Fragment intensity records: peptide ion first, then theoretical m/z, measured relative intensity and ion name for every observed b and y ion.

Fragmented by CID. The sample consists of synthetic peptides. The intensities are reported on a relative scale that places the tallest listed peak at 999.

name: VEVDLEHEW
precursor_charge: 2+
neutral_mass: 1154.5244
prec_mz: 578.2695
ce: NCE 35
mass: [205.097,229.118,328.187,334.140,443.214,464.214,471.199,476.225,528.735,556.298,600.241,685.340,713.325,822.399,828.352,927.421,951.442,1056.463]
ab: [50,500,100,10,60,60,140,60,30,130,170,60,150,40,430,999,120,60]
ion: ["y1","b2","b3","y2","b4","y7 2+","y3","b8 2+","y8 2+","b5","y4","b6","y5","b7","y6","y7","b8","y8"]

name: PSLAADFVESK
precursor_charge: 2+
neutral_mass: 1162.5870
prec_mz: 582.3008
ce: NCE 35
mass: [185.092,234.145,298.176,363.187,369.213,433.716,440.250,462.256,490.258,533.774,555.277,609.324,702.346,724.351,795.388,801.414,866.425,930.457,979.509,1017.489,1066.542]
ab: [120,150,180,80,200,10,100,90,70,40,300,320,70,500,859,100,999,210,689,60,340]
ion: ["b2","y2","b3","y3","b4","y8 2+","b5","y4","y9 2+","y10 2+","b6","y5","b7","y6","y7","b8","y8","b9","y9","b10","y10"]

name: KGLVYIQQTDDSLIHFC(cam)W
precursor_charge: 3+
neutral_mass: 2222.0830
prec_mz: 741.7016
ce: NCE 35
mass: [365.128,398.276,465.774,512.196,516.298,561.340,573.811,631.325,647.282,649.255,674.424,711.311,731.383,762.339,775.341,787.925,802.482,831.883,856.454,875.423,913.414,929.989,930.541,962.455,1010.004,1077.482,1192.509,1293.557]
ab: [30,30,20,40,40,30,30,40,20,100,110,20,80,150,20,90,30,10,160,30,20,200,50,20,999,30,30,10]
ion: ["y2","b4","b8 2+","y3","b9 2+","b5","b10 2+","b11 2+","y10 2+","y4","b6","y11 2+","b13 2+","y5","y12 2+","b14 2+","b7","y13 2+","b15 2+","y6","y14 2+","b16 2+","b8","y7","b17 2+","y8","y9","y10"]

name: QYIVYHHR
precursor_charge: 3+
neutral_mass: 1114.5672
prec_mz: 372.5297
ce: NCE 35
mass: [175.119,225.122,306.654,312.178,356.188,412.730,449.237,494.262]
ab: [154,77,423,154,999,461,115,38]
ion: ["y1","y3 2+","y4 2+","y2","y5 2+","y6 2+","y3","y7 2+"]

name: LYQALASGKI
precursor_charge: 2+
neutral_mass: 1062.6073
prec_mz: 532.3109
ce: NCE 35
mass: [260.197,277.155,317.218,394.237,404.250,405.213,466.764,475.287,476.250,588.372,589.334,659.409,660.372,747.404,787.467,804.425,932.520,950.531]
ab: [50,280,120,170,350,230,270,769,430,230,629,490,450,120,999,110,330,60]
ion: ["y2","b2","y3","y8 2+","y4","b3","b9 2+","y5","b4","y6","b5","y7","b6","b7","y8","b8","b9","y9"]

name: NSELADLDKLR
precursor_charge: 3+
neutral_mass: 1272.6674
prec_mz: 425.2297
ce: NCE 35
mass: [202.082,208.653,322.708,331.125,380.222,416.298,472.282,536.803,580.320]
ab: [222,28,166,83,83,721,999,860,555]
ion: ["b2","y3 2+","y5 2+","b3","y6 2+","y3","y8 2+","y9 2+","y10 2+"]

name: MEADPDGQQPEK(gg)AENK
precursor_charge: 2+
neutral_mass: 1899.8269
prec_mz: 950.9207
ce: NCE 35
mass: [332.127,390.198,447.154,461.235,621.807,659.234,679.321,703.373,716.256,727.847,785.361,820.879,832.416,844.314,877.868,885.400,929.469,972.373,1057.527,1185.586,1198.468,1242.607,1357.634,1440.606,1454.687,1511.643,1569.714,1640.751]
ab: [10,20,110,90,40,80,10,80,20,999,110,150,10,110,30,30,589,220,90,20,30,220,20,80,200,40,10,60]
ion: ["b3","y3","b4","y4","y10 2+","b6","y11 2+","y5","b7","y12 2+","y13 2+","y14 2+","y6","b8","b15 2+","y15 2+","y7","b9","y8","y9","b11","y10","y11","b12","y12","b13","y13","y14"]

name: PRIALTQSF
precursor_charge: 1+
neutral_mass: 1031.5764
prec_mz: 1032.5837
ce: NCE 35
mass: [367.245,438.282,551.366,595.309,652.414,666.346,779.430,780.473,867.505]
ab: [42,62,146,21,166,62,21,250,999]
ion: ["b3","b4","b5","y5","b6","y6","y7","b7","b8"]

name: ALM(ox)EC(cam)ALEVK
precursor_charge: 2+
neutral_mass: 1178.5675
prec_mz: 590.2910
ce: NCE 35
mass: [185.128,246.181,280.176,332.164,360.191,375.224,424.713,461.206,488.308,498.230,554.772,559.345,621.237,692.274,719.376,805.358,848.418,934.401,995.454,1033.469]
ab: [30,120,10,50,30,200,20,80,150,999,170,200,60,70,190,200,280,160,240,160]
ion: ["b2","y2","y5 2+","b3","y6 2+","y3","y7 2+","b4","y4","y8 2+","y9 2+","y5","b5","b6","y6","b7","y7","b8","y8","b9"]

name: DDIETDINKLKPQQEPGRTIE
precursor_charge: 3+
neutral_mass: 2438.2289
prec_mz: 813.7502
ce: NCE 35
mass: [261.145,344.145,362.192,465.238,473.188,518.293,529.267,574.235,575.315,577.794,579.288,641.841,643.335,672.367,689.262,691.862,698.383,755.891,762.431,801.410,802.346,819.452,819.920,875.994,884.442,916.389,929.469,932.968,933.508,961.479,984.031,1039.529,1044.484,1048.553,1057.527,1090.053,1105.095,1146.595,1154.580,1157.568,1162.608,1282.675,1285.663,1395.759,1510.775]
ab: [61,71,30,10,71,20,30,50,30,635,50,363,61,777,202,50,202,222,192,182,242,40,40,525,91,71,151,30,484,40,999,333,71,827,50,575,50,141,686,262,10,71,303,30,10]
ion: ["y2","b3","y3","y8 2+","b4","y4","y9 2+","b5","y5","y10 2+","b10 2+","y11 2+","b11 2+","y6","b6","b12 2+","y12 2+","b13 2+","y13 2+","y7","b7","y14 2+","b14 2+","y15 2+","b15 2+","b8","y8","b16 2+","y16 2+","b17 2+","y17 2+","b18 2+","b9","y18 2+","y9","b19 2+","y19 2+","b20 2+","y10","b10","y20 2+","y11","b11","y12","b13"]

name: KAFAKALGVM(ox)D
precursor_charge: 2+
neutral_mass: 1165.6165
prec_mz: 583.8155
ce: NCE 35
mass: [200.139,281.080,347.208,365.734,375.197,380.149,394.245,410.715,418.245,437.170,443.779,484.250,517.297,519.768,546.340,550.254,617.377,621.291,730.461,749.386,787.482,820.423,886.551,967.492,1038.529]
ab: [80,629,100,30,30,80,20,40,230,240,120,60,759,50,340,250,160,230,699,260,130,310,899,749,999]
ion: ["b2","y2","b3","b7 2+","y7 2+","y3","b8 2+","y8 2+","b4","y4","b9 2+","y9 2+","b10 2+","y10 2+","b5","y5","b6","y6","b7","y7","b8","y8","b9","y9","y10"]

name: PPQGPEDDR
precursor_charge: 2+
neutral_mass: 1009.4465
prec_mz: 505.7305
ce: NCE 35
mass: [175.119,195.113,290.146,316.138,323.171,380.193,405.173,408.678,457.204,477.246,606.288,631.268,688.290,721.315,816.348,836.342,913.401]
ab: [180,10,859,20,30,30,60,20,559,10,30,40,160,999,30,190,90]
ion: ["y1","b2","y2","y5 2+","b3","b4","y3","y7 2+","y8 2+","b5","b6","y5","y6","b7","y7","b8","y8"]